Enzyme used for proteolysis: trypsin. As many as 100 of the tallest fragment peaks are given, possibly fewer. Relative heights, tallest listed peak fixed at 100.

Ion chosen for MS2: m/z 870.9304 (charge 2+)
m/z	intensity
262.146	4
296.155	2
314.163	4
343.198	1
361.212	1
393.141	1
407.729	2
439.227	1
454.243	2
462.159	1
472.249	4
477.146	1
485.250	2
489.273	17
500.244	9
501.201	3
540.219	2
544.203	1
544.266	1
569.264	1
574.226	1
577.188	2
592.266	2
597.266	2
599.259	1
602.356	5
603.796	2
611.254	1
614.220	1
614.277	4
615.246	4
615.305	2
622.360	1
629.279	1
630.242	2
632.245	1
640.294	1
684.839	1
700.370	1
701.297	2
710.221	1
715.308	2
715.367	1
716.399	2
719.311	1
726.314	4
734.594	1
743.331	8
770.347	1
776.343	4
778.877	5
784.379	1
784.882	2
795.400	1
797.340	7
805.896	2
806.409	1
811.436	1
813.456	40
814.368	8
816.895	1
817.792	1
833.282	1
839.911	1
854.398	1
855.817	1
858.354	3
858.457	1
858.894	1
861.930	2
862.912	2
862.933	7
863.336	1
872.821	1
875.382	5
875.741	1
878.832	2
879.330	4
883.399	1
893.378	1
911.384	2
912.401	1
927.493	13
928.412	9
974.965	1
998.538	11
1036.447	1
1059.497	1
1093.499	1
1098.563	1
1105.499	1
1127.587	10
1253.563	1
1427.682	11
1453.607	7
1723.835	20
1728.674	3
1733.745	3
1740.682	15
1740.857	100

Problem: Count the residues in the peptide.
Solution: Number of residues: 15.

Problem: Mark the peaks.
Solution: 262.146 y2 | 296.155 b3-H2O | 314.163 b3 | 361.212 y3 | 439.227 internal NPNI | 472.249 y4-NH3 | 489.273 y4 | 500.244 b4 | 597.266 b5-NH3 | 602.356 y5 | 614.277 b5 | 716.399 y6 | 726.314 b6-NH3 | 743.331 b6 | 770.347 y13-NH3 2+ | 778.877 y13 2+ | 797.340 b7-NH3 | 805.896 y14-NH3 2+ | 813.456 y7 | 814.368 b7 | 861.930 prec-H2O 2+ | 911.384 b8-NH3 | 927.493 y8 | 928.412 b8 | 998.538 y9 | 1127.587 y10 | 1427.682 y12 | 1740.857 prec

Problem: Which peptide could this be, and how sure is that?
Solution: LAEWNEANPNIQVSR
P(correct): 99%